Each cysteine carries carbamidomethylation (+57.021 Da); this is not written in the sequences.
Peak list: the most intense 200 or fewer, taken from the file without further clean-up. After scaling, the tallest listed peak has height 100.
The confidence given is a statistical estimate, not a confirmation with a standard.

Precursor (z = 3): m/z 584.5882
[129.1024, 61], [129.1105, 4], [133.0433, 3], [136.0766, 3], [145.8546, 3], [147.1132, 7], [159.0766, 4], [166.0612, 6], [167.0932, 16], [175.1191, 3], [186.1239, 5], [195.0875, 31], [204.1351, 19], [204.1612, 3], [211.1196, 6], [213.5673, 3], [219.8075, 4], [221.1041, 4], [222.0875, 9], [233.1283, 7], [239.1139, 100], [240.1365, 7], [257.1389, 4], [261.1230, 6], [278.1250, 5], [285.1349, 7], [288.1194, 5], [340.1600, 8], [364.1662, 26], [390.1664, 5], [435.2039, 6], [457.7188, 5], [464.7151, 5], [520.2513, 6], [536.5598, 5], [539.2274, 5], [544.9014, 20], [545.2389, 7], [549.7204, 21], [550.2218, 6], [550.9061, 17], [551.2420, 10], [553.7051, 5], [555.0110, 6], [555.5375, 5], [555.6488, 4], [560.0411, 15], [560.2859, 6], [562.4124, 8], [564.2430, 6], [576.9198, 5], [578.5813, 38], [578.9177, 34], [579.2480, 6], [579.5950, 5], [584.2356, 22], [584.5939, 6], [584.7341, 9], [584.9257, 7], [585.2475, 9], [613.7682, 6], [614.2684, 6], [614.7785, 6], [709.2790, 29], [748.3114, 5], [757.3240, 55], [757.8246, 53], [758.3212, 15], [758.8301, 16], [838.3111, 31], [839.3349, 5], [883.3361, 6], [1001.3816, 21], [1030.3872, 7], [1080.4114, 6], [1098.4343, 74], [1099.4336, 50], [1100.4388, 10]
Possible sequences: {"THTGEKPYECNACGK": "high, 85%", "none of these": "very low, 15%"}
Modified residues: only the fixed ones
Molecular formula: C71H110N22O26S2
Calculated mass: 1750.7403 Da
Precursor mass error: +1.4 ppm
Bonds covered: 12 of 14
Measured neutral mass: 1750.743 Da
What each peak is:
m/z 239.11: b2
m/z 1098.43: y9
m/z 129.10: y1-H2O
m/z 757.32: y13 2+
m/z 757.82: y13 2+ 13C
m/z 1099.43: y9 13C
m/z 578.58: precursor-H2O 3+
m/z 578.92: precursor-H2O 3+ 13C
m/z 838.31: y7
m/z 709.28: y6
m/z 364.17: y3
m/z 549.72: y9 2+
m/z 1001.38: y8
m/z 204.14: y2
m/z 550.91: y14 3+
m/z 758.32: y13 2+ 13C2
m/z 551.24: y14 3+ 13C
m/z 1100.44: y9 13C2
m/z 340.16: b3
m/z 233.13: int. PY-CO
m/z 147.11: y1
m/z 579.25: precursor-H2O 3+ 13C2
m/z 613.77: y10 2+
m/z 435.20: y4
m/z 1080.41: y9-H2O
m/z 550.22: y9 2+ 13C
m/z 614.27: y10 2+ 13C
m/z 261.12: int. PY
m/z 211.12: a2
m/z 748.31: y13-H2O 2+
m/z 288.12: int. TGE
m/z 390.17: int. PYE
m/z 457.72: b8 2+
m/z 186.12: y2-H2O
m/z 159.08: int. TG
m/z 221.10: b2-H2O
m/z 133.04: imm. C(cam)
m/z 136.08: imm. Y

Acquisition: Organism(s): Homo sapiens. Sample details: strain: U2OS; treatment: hydroxyurea; time: 2 h; extract: His10-SUMO-2 conjugate purification (denaturing). Protease for the digest: trypsin. Acquired with HCD fragmentation.